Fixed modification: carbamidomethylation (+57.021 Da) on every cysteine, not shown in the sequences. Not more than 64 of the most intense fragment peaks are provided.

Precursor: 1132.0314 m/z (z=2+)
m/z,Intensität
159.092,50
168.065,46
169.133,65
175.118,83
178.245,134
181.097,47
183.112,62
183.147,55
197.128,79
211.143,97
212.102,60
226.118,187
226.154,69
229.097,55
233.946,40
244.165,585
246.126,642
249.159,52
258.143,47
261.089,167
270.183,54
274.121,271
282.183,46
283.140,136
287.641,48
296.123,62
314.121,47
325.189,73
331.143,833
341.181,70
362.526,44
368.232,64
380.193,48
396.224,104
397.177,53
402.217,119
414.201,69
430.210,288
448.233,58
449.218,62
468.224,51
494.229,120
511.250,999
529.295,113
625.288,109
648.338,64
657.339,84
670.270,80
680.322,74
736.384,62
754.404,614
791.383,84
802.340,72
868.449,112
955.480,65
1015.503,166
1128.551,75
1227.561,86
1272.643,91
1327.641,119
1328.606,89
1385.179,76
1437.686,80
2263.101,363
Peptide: CIGVMEWDGSIFNPQGIDPK
Reliability: strong, 90%
Calculated monoisotopic mass: 2262.0449 Da | Mass error: +1.5 ppm | Matched intensity: 63% | Cleavages seen: 9 of 19 | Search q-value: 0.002 | Precursor neutral mass: 2262.048 Da
Assignments: 244.17 is y2 | 529.30 is y5 | 754.40 is y7 | 868.45 is y8 | 1015.50 is y9 | 1272.64 is y12 | 274.12 is b2 | 331.14 is b3 | 430.21 is b4 | 226.15 is y2-H2O | 341.18 is y3-H2O | 246.13 is a2 | 402.22 is a4 | 212.10 is NP internal | 226.12 is PQ internal | 258.14 is GSI internal | 261.09 is ME internal | 283.14 is PQG internal | 396.22 is PQGI internal | 511.25 is PQGID internal | 159.09 is immonium W

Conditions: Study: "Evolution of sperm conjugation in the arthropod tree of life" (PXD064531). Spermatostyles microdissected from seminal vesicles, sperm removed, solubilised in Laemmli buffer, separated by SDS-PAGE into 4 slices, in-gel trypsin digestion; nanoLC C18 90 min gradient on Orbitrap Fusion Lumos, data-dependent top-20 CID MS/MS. Sample details: organism: Cuerna striata; material: spermatostyles (pooled from several males); extract: SDS-PAGE gel slice, in-gel tryptic digest; fraction: gel slice 2. Proteins were digested with trypsin. MS instrument: Orbitrap Fusion Lumos.